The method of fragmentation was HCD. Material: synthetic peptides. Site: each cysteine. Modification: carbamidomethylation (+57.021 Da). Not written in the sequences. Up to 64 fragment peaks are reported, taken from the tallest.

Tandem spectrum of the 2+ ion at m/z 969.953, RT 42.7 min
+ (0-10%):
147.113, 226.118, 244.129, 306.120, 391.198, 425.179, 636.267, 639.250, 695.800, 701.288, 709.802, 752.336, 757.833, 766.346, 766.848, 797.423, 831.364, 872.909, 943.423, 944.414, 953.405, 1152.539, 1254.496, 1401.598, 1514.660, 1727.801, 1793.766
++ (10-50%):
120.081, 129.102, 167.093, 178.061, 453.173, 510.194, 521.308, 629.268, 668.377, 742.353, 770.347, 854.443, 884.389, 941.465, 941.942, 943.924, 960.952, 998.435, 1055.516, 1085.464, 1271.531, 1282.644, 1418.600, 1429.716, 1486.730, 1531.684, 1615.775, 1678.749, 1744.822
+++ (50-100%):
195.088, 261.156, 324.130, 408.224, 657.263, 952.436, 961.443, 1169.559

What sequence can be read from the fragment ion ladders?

Precursor m/z 969.953 at 2+ works out to 1937.891 Da neutral mass.

y series, reading in from the C-terminus, initial value water plus a proton (19.018):
y1 147.113: +128.095 = K
y2 261.156: +114.043 = N
y3 408.224: +147.068 = F
y4 521.308: +113.084 = L/I
y5 668.377: +147.069 = F
y6 797.423: +129.046 = E
y7 854.443: +57.020 = G
y8 941.465: +87.022 = S
y9 1055.516: +114.051 = N
y10 1169.559: +114.043 = N
y11 1282.644: +113.085 = L/I
y12 1429.716: +147.072 = F
y13 1486.730: +57.014 = G
y14 1615.775: +129.045 = E
y15 1744.822: +129.047 = E
Delta (MH+ - last y): 194.08 = a gap that may be G + H (this step gives no order)

The b ions, taken from the N-terminus, build up from a proton (1.007):
b2 195.088: +194.081 = a gap that may be G + H (this step gives no order)
b3 324.130: +129.042 = E
b4 453.173: +129.043 = E
b5 510.194: +57.021 = G
b6 657.263: +147.069 = F
b7 770.347: +113.084 = L/I
b8 884.389: +114.042 = N
b9 998.435: +114.046 = N
b10 1085.464: +87.029 = S
b ion 1271.531: +186.067 = a gap that may be W, or A + D, or E + G (this step gives no order)
b ion 1418.600: +147.069 = F
b ion 1531.684: +113.084 = L/I
b ion 1678.749: +147.065 = F
Subtract the last b ion from the whole peptide (MH+, less water): 242.14 = a gap that may be E + L/I, or K + N (this step gives no order)

Result: <gap 194.081>EEGFLNNSGEFLFNK, incomplete where a mass is shown. Any L could be I.

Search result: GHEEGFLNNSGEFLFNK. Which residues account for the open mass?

- GH: calculated 194.080, observed 194.081
The peptide's calculated mass is 1937.891 Da.

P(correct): 0.99
Fragment assignments: 147.11 is y1 | 261.16 is y2 | 408.22 is y3 | 521.31 is y4 | 668.38 is y5 | 797.42 is y6 | 854.44 is y7 | 941.47 is y8 | 1055.52 is y9 | 1169.56 is y10 | 1282.64 is y11 | 1429.72 is y12 | 1486.73 is y13 | 1615.78 is y14 | 1744.82 is y15 | 872.91 is y15++ | 195.09 is b2 | 324.13 is b3 | 453.17 is b4 | 510.19 is b5 | 657.26 is b6 | 770.35 is b7 | 884.39 is b8 | 998.44 is b9 | 1085.46 is b10 | 1271.53 is b12 | 636.27 is b12++ | 1418.60 is b13 | 709.80 is b13++ | 1531.68 is b14 | 766.35 is b14++ | 1678.75 is b15 | 129.10 is y1-H2O | 244.13 is y2-NH3 | 391.20 is y3-NH3 | 1152.54 is y10-NH3 | 1727.80 is y15-NH3 | 306.12 is b3-H2O | 639.25 is b6-H2O | 752.34 is b7-H2O | 1254.50 is b12-NH3 | 701.29 is b13-NH3++ | 1514.66 is b14-NH3 | 757.83 is b14-NH3++ | 831.36 is b15-NH3++ | 167.09 is a2 | 425.18 is a4 | 629.27 is a6 | 742.35 is a7 | 960.95 is parent-H2O++ | 961.44 is parent-NH3++ | 120.08 is imm F | 766.85 is b14++ M+1